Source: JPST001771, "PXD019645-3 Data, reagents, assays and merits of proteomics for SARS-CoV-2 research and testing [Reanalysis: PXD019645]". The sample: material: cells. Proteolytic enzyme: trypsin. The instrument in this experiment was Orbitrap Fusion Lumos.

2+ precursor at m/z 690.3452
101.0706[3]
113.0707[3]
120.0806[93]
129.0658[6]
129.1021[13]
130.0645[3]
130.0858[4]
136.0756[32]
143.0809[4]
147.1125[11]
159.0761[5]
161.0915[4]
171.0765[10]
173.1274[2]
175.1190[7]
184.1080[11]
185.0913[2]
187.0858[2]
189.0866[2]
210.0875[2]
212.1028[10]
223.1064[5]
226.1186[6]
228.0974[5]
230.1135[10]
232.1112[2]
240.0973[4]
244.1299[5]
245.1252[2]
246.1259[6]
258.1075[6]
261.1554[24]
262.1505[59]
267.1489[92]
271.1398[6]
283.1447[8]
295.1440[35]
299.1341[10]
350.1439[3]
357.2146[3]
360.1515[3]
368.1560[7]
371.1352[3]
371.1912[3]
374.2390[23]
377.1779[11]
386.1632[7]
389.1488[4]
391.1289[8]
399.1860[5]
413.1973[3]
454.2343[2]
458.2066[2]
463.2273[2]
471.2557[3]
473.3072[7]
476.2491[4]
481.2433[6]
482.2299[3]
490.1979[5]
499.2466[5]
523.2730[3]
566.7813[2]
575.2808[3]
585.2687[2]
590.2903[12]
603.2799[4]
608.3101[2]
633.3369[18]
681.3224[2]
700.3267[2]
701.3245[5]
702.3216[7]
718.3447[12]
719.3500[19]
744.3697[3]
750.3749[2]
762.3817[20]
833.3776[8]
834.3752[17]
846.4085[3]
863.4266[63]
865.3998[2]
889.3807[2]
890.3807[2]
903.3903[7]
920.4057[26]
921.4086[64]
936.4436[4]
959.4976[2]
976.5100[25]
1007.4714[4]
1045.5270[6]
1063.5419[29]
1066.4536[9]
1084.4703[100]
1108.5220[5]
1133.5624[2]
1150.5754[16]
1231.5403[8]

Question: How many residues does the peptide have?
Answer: It contains 13 residues.

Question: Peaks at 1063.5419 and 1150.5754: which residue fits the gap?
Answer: gap=87.0335; residue=serine (S); residue mass=87.0320

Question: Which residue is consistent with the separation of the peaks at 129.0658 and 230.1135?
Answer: Here the gap is 101.0477, a match for threonine (T) with its residue mass of 101.0477.

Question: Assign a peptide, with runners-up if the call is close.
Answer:
  AGTSSLTEC[Carbamidomethyl]VLNK: 99%

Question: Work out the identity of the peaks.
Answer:
y7: 863.4266
y9: 1063.5419
y8: 976.5100
y2: 261.1554
y3: 374.2390
y6: 762.3817
y5: 633.3369
y10: 1150.5754
y1-H2O: 129.1021
y1: 147.1125
b3: 230.1135
b4-H2O: 299.1341
b3-H2O: 212.1028
internal TEC[Carbamidomethyl]: 391.1289
b5-H2O: 386.1632
y4: 473.3072
y9-H2O: 1045.5270
b2: 129.0658
b6-H2O: 499.2466
y2-NH3: 244.1299
internal TEC[Carbamidomethyl]V: 490.1979
y1-NH3: 130.0858
internal EC[Carbamidomethyl]V: 389.1488
internal EC[Carbamidomethyl]V-H2O: 371.1352
y3-NH3: 357.2146
y6-H2O: 744.3697
y9-H2O(2+): 523.2730
y7-NH3: 846.4085
a2: 101.0706
y10-H2O(2+): 566.7813

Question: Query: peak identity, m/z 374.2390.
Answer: m/z 374.2390 is due to y3, that is, the last 3 residues (LNK), charge 1+.

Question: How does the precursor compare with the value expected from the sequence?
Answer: With a calculated m/z of 690.3454, the error comes to -0.3 ppm.

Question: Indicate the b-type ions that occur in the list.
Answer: b2 and b3.